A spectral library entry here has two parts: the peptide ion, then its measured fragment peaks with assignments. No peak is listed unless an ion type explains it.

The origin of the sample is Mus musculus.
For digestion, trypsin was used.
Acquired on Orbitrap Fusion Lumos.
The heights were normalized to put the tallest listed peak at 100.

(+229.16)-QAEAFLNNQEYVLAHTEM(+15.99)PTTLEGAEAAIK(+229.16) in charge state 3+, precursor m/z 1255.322
120.081 13 immonium F
136.076 25 immonium Y
181.109 8 int. AH-CO
209.104 15 int. AH
229.093 10 int. NN
230.170 92 whole tag
239.114 15 int. HT
243.109 19 int. NQ
258.109 14 int. QE
310.152 9 int. AHT
322.187 8 int. LAH
329.146 9 int. GAEA
330.235 22 a1+
358.229 53 b1+
372.152 13 int. NQE
376.276 83 y1+
401.271 11 a2+
429.266 38 b2+
486.195 11 int. NNQE
489.361 37 y2+
530.314 12 a3+
558.309 57 b3+
560.397 34 y3+
601.351 11 a4+
629.346 93 b4+
631.434 30 y4+
748.420 23 a5+
760.478 11 y5+
776.415 100 b5+
831.513 8 y6+
888.536 29 y7+
889.498 53 b6+
999.567 7 y8-H2O+
1003.540 36 b7+
1017.578 19 y8+
1117.582 22 b8+
1245.646 12 b9+
1346.686 8 a10+
1357.661 11 b10-NH3+
1374.692 14 b10+
1375.686 22 b10+ iso1
1429.805 9 y12+
1430.812 10 y12+ iso1
Reliability: 99%

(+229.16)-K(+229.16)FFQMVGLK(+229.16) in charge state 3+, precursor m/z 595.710
120.081 50 immonium F
230.171 100 whole tag
294.218 15 b1++
367.753 19 b2++
376.276 47 y1+
441.287 33 b3++
489.361 21 y2+
505.316 74 b4++
546.382 58 y3+
570.836 30 b5++
587.429 11 b1+
590.031 6 parent-NH3+++
620.369 10 b6++
645.450 25 y4+
648.882 15 b7++
734.498 7 b2+
776.491 19 y5+
853.571 4 a3+
881.565 7 b3+
904.549 7 y6+
1009.623 14 b4+
1051.618 6 y7+
1140.663 7 b5+
1198.687 6 y8+
1296.750 4 b7+
Reliability: 99%

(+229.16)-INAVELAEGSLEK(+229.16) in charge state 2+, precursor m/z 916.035
158.093 2 int. NA-CO
171.113 2 int. AV
186.088 3 int. NA
229.119 2 int. VE
230.171 100 whole tag
285.156 3 int. NAV
315.260 20 a1+
343.255 18 b1+
376.276 28 y1+
414.199 3 int. NAVE
429.303 5 a2+
457.298 30 b2+
487.308 2 y2-H2O+
500.340 19 a3+
505.319 12 y2+
528.335 31 b3+
599.409 8 a4+
618.403 8 y3+
627.404 18 b4+
705.435 4 y4+
728.452 5 a5+
756.446 33 b5+
762.457 14 y5+
841.535 2 a6+
869.530 13 b6+
891.500 7 y6+
940.567 8 b7+
962.535 9 y7+
1069.610 6 b8+
1075.620 5 y8+
1126.629 2 b9+
1185.667 2 a10+
1186.656 3 y9-H2O+
1195.651 2 b10-H2O+
1204.662 5 y9+
1213.664 2 b10+
1303.735 2 y10+
1455.784 2 b12+
1488.809 2 y12+
Reliability: 99%

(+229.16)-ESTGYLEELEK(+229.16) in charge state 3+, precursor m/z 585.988
136.076 37 immonium Y
230.171 52 whole tag
376.277 100 y1+
487.310 10 y2-H2O+
505.319 47 y2+
547.292 6 b3+
604.315 43 b4+
618.403 18 y3+
739.384 28 a5+
767.379 63 b5+
880.462 23 b6+
1009.502 12 b7+
1138.552 7 b8+
Reliability: 99%

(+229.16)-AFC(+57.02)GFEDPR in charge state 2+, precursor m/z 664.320
120.081 4 immonium F
133.043 1 immonium C(cam)
157.109 2 y1-H2O+
158.093 4 y1-NH3+
175.119 34 y1+
230.171 22 whole tag
254.162 5 y2-H2O+
255.146 12 y2-NH3+
272.172 100 y2+
273.213 7 a1+
301.208 13 b1+
365.129 2 int. FC(+57.02)G
420.282 5 a2+
448.277 7 b2+
580.313 4 a3+
608.308 5 b3+
784.403 6 a5+
812.398 4 b5+
913.445 2 a6+
941.440 4 b6+
1056.467 11 b7+
Reliability: 99%